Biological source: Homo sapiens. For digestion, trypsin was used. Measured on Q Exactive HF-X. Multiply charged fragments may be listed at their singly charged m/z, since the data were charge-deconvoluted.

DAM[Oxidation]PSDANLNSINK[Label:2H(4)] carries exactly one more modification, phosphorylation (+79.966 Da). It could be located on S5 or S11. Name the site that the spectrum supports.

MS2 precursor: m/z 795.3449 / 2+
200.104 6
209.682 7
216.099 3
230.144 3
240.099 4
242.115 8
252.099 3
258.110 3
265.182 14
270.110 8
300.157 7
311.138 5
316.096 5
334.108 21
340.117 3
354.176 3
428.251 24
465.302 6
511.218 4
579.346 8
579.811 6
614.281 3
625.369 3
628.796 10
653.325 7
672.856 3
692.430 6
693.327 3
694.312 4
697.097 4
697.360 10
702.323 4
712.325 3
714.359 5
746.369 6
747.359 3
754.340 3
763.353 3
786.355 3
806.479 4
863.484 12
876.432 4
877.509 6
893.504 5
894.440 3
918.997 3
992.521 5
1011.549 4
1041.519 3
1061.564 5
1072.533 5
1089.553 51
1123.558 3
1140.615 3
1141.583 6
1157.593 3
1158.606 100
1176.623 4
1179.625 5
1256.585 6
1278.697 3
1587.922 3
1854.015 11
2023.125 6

S5 fits y4 at 465.302, y5 at 579.346 and y8 at 877.509; the alternative, S11, fails to. The answer is S5, corresponding to DAM[Oxidation]PS[Phospho]DANLNSINK[Label:2H(4)].

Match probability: 99%
Annotation: 265.18: y2, 465.30: y4, 579.35: y5, 692.43: y6, 806.48: y7, 877.51: y8, 992.52: y9, 1256.59: y11, 628.80: y11^2, 702.32: y12^2, 334.11: b3, 1061.56: y10-H3PO4, 1158.61: y11-H3PO4, 579.81: y11-H3PO4^2, 653.33: y12-H3PO4^2, 270.11: b3-CH4SO, 316.10: b3-H2O, 746.37: precursor-H3PO4^2, 763.35: precursor-CH4SO^2, 786.36: precursor-H2O^2, 428.25: internal LNSI